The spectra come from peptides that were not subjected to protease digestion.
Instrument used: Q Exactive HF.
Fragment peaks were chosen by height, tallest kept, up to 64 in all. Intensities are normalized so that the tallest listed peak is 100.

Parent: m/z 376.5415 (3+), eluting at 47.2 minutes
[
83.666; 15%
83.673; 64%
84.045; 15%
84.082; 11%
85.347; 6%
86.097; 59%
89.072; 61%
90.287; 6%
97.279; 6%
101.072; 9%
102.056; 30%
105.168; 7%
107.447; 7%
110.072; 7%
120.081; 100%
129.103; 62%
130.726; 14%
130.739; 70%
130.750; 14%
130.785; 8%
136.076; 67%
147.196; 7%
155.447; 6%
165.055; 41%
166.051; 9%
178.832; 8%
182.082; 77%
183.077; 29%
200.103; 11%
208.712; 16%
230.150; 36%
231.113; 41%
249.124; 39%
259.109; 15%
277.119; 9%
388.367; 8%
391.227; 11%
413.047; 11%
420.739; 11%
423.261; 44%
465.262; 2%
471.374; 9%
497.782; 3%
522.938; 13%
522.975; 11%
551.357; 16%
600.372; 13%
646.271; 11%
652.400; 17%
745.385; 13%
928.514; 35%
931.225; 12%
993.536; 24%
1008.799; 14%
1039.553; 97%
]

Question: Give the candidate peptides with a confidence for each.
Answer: AQFETKKLY, 99%

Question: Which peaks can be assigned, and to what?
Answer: 182.082: y1; 423.261: y3; 551.357: y4; 652.400: y5; 391.227: y6++; 928.514: y7; 200.103: b2; 1039.553: y8-NH3; 183.077: b2-NH3; 465.262: b8-NH3++; 230.150: internal TK; 249.124: internal FE-CO; 259.109: internal FE-H2O; 277.119: internal FE; 84.045: imm E-H2O; 84.082: imm K-NH3; 86.097: imm L/I; 101.072: imm Q; 102.056: imm E; 120.081: imm F; 136.076: imm Y